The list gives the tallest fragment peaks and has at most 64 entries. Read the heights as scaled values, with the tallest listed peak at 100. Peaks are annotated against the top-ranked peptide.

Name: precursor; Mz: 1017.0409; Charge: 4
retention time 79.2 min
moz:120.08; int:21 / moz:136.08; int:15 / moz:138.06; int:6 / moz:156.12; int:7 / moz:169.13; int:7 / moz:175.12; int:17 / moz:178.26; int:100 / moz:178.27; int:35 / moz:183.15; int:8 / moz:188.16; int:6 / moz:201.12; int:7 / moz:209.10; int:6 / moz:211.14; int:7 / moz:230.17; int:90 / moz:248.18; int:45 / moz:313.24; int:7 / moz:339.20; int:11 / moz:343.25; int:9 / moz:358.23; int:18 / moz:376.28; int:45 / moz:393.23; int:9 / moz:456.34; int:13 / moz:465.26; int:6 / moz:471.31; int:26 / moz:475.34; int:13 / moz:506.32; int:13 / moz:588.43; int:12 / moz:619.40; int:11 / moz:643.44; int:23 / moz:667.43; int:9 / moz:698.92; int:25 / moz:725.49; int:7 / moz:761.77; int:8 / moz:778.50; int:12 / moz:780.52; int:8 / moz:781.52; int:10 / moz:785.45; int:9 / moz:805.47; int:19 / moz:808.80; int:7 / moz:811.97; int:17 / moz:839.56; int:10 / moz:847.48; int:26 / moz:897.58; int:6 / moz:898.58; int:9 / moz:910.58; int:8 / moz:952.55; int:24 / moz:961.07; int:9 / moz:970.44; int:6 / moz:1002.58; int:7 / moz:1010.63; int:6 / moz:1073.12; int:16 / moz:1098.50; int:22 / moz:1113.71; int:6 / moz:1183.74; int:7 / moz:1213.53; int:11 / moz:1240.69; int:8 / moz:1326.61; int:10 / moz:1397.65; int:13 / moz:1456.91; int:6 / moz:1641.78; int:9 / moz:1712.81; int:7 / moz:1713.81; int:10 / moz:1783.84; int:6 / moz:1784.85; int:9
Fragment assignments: {"120.08": "immonium F", "136.08": "immonium Y", "175.12": "y1", "230.17": "whole tag", "339.20": "internal PLQ", "393.23": "b1", "506.32": "b2", "619.40": "b3", "698.92": "b8²⁺", "805.47": "b5", "808.80": "b18³⁺", "811.97": "b10²⁺", "847.48": "b11²⁺", "970.44": "y7", "1073.12": "b15²⁺", "1098.50": "y8", "1213.53": "y9", "1326.61": "y10", "1397.65": "y11", "1641.78": "y13", "1712.81": "y14", "1713.81": "y14 iso1", "1783.84": "y15", "1784.85": "y15 iso1"}
ID: (tmt)-YLIADFSK(tmt)PEAPLQIHAAMLALDQFQENYNR [near certain, 99%]
Elemental formula: C180[13C]8H288N44[15N]2O52S; Theoretical neutral mass: 4064.1236 Da; Mass error: +2.7 ppm; Cleavages seen: 17 of 30; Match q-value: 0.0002; Precursor neutral mass: 4064.134 Da; Residues the ladder does not order: A4-D5, F6-K8, P9-E10, P12-I15, M19-L20, F25-N30

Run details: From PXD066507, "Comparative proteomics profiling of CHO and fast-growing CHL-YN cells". Sample species: Cricetulus griseus. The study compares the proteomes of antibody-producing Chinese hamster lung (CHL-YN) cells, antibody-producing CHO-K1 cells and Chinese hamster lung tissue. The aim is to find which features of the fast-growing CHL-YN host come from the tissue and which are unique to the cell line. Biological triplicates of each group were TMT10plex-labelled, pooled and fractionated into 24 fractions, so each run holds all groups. Conditions of this sample: tmt channels: CHO-K1-IgG cells, CHL-YN-IgG cells, lung tissue (triplicates); fraction: 24. Peptides were produced with trypsin as the protease. These are HCD spectra acquired on Orbitrap Fusion Lumos.